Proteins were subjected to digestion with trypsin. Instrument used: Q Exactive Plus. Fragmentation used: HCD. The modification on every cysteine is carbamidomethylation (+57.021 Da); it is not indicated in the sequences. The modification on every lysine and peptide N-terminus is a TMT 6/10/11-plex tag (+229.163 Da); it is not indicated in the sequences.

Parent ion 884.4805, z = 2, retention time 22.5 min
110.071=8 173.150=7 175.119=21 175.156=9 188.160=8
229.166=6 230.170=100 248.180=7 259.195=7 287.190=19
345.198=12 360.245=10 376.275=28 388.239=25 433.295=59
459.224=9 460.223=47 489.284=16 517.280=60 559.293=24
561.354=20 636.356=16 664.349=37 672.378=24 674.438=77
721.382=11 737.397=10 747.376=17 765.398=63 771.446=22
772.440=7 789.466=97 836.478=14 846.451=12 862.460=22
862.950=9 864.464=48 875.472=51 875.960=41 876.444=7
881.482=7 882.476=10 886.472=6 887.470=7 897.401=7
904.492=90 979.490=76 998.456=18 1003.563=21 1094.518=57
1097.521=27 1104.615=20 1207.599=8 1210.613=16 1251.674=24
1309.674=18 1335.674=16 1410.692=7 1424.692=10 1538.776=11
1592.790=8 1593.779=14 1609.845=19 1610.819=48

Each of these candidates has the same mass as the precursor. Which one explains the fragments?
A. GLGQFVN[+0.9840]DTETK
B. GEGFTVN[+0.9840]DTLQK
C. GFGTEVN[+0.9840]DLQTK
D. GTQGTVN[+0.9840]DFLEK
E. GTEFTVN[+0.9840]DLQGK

E fits best.

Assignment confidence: almost certain
Marked peaks: tag ion = 230.170; a1 = 259.195; b1 = 287.190; a2 = 360.245; y1 = 376.275; b2 = 388.239; y2 = 433.295; a3 = 489.284; b3 = 517.280; y3 = 561.354; a4 = 636.356; b4 = 664.349; y4 = 674.438; a5 = 737.397; b5 = 765.398; y5-NH3 = 772.440; y5 = 789.466; b6-H2O = 846.451; b6 = 864.464; prec-H2O++ = 875.472; prec-NH3++ = 875.960; y6-NH3 = 887.470; y6 = 904.492; b7 = 979.490; y7 = 1003.563; b8 = 1094.518; y8 = 1104.615; b9 = 1207.599; y9 = 1251.674